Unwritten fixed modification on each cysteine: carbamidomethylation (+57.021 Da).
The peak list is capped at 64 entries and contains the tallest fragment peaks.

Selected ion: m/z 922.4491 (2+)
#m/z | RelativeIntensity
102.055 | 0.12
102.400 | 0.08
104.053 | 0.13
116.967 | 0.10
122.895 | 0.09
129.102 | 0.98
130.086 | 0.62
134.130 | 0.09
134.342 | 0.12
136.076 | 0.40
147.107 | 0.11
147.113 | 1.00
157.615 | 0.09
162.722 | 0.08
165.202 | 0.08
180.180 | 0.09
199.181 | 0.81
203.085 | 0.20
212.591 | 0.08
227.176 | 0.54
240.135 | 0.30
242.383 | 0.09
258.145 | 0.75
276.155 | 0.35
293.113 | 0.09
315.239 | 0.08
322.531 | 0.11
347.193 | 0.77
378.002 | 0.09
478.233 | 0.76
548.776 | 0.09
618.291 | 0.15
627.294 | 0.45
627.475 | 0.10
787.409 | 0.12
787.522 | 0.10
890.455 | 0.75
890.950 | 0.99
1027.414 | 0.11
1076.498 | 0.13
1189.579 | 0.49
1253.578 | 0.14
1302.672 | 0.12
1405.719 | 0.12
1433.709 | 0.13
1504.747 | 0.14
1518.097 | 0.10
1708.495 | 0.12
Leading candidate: ILSEM[Oxidation]RSQYEIMAEK
Reliability: 0.90
Also possible: n/a
Modified residues: oxidation on M5; Precursor error: -1.0 ppm; Backbone bonds with an ion: 6 of 14; Source protein: Keratin, type I cytoskeletal 19 (Krt19, P19001)
Annotation: 147.11 is y1 +K, 276.16 is y2 +E, 347.19 is y3 +A, 478.23 is y4 +M, 227.18 is b2 +IL, 1253.58 is b10, 627.29 is b10++, 129.10 is y1-H2O, 130.09 is y1-NH3, 258.15 is y2-H2O, 1189.58 is b10-CH4SO, 618.29 is b10-H2O++, 1302.67 is b11-CH4SO, 1433.71 is b12-CH4SO, 1504.75 is b13-CH4SO, 199.18 is a2, 890.46 is p-CH4SO++, 203.09 is internal MA, 293.11 is internal YE, 102.06 is immonium E, 104.05 is immonium M, 136.08 is immonium Y, 890.95 is p-CH4SO++ iso1

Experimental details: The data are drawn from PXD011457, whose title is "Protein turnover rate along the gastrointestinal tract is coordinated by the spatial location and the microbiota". Species of origin: Mus musculus. Sample details: fraction: SAX fraction pH 3. Digest: trypsin. Note that fragmentation was by HCD.